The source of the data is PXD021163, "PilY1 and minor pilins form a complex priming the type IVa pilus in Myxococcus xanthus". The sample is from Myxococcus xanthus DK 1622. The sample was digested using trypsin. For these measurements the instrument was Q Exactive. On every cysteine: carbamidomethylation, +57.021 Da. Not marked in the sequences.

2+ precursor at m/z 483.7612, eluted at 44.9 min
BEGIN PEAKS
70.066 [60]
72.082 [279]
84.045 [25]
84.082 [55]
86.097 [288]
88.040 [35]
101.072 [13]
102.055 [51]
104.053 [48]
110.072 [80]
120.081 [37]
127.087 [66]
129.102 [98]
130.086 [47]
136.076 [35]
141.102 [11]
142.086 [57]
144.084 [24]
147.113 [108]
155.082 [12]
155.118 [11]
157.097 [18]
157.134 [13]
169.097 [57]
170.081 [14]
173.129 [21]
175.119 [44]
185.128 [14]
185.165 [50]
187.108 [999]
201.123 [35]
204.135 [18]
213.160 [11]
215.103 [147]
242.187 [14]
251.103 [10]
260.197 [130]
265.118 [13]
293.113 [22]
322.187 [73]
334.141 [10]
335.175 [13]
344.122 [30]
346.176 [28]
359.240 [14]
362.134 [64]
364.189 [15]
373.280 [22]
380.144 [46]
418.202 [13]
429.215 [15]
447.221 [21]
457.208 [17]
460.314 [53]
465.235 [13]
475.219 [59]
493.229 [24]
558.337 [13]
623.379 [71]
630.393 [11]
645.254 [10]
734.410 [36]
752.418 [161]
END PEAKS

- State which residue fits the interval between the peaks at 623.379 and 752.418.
  Here the gap is 129.039, a match for glutamate (E) with its residue mass of 129.043.

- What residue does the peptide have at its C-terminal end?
  The residue is lysine (K).

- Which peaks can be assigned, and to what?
  187.11	a2
86.10	Imm-L/I
72.08	Imm-V
752.42	y6
215.10	b2
260.20	y2
147.11	y1
129.10	y1-H2O
623.38	y5
362.13	internal-EYS-H2O
84.08	Imm-K-NH3
460.31	y4
102.06	Imm-E
130.09	y1-NH3
380.14	internal-EYS
734.41	y6-H2O
88.04	a1
136.08	Imm-Y
201.12	internal-SI
346.18	internal-YSI-H2O
84.05	Imm-E-H2O
493.23	internal-EYSI
373.28	y3
293.11	internal-EY
173.13	internal-SI-CO
364.19	internal-YSI
242.19	y2-H2O
265.12	internal-EY-CO
251.10	internal-YS

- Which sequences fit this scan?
  #1 DVEYSIIK: 0.99